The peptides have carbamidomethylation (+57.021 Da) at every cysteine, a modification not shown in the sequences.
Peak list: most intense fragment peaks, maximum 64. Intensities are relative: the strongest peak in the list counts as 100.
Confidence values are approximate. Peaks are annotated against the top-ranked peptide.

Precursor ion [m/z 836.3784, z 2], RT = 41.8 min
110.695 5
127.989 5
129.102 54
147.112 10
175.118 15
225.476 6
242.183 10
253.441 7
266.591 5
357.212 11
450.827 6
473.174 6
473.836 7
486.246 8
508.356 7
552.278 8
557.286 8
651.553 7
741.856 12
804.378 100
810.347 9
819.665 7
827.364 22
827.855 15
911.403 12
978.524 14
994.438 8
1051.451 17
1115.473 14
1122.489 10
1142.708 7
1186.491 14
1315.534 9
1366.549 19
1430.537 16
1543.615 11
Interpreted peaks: 175.12 (y1) | 552.28 (y4) | 810.35 (y6) | 911.40 (y7) | 1115.47 (y9) | 1186.49 (y10) | 1315.53 (y11) | 1430.54 (y12) | 1543.62 (y13) | 242.18 (b2) | 357.21 (b3) | 486.25 (b4) | 557.29 (b5) | 994.44 (y8-CH4SO) | 1122.49 (y10-CH4SO) | 804.38 (p-CH4SO²⁺) | 827.36 (p-H2O²⁺) | 827.86 (p-NH3²⁺)
ID: KLDEAGM(+15.99)TEETFER
Confidence: 99%
Mods: oxidation on M7 | Error: -2.1 ppm | Precursor neutral mass: 1670.742 Da | Order not shown by the fragments: G6-M7, T11-E13

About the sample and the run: The material is from Marchantia polymorpha. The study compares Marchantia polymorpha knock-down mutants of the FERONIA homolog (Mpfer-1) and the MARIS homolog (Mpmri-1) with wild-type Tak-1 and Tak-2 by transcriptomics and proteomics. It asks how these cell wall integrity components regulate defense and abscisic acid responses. The sample: run type: fraction series; material: thallus with rhizoids; pooled conditions: Tak-1, Tak-2, Mpfer-1, Mpmri-1; extract: strong cation exchange fractionation; fraction: SCX fraction 7. Protein cleavage by trypsin. Spectra were acquired by HCD fragmentation; the instrument was Q Exactive Plus.